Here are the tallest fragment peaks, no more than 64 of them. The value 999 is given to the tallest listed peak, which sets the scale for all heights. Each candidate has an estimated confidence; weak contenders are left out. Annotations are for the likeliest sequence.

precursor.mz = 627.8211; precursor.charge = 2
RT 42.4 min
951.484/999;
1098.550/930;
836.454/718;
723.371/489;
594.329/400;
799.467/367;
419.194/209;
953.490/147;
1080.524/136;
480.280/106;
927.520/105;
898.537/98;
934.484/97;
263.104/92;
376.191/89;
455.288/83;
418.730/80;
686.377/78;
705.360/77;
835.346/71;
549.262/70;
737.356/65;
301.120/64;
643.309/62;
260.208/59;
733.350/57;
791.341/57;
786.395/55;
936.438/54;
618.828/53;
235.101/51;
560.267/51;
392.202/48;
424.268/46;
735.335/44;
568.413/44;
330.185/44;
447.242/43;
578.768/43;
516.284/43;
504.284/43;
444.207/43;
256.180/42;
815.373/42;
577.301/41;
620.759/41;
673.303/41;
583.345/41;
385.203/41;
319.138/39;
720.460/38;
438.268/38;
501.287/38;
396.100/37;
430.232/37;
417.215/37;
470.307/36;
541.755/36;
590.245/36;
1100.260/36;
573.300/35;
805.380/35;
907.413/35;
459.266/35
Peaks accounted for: 480.28 y4+, 594.33 y5+, 723.37 y6+, 836.45 y7+, 418.73 y7++, 951.48 y8+, 1098.55 y9+, 419.19 b4+, 577.30 y5-NH3+, 705.36 y6-H2O+, 643.31 b6-H2O+, 263.10 internal FD, 376.19 internal FDL
Putative IDs:
- GVFDLENGYLK: high
Mods: none
Formula: C58H87N13O18
Precursor error: -1.2 ppm
Bonds covered: 6 of 10
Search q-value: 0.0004
Taxon: Flavobacterium johnsoniae
Precursor neutral mass: 1253.628 Da
Residues whose order the peaks leave open: G1-V2, G8-K11
Another precursor seems to contribute: EIIVLLGGPGTGK (2+), giving 455.29 b4+, 573.30 y7+, 799.47 y9+, 898.54 y10+

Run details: The sample under study is from Flavobacterium johnsoniae. Cleavage enzyme: trypsin. The data come from timsTOF Pro.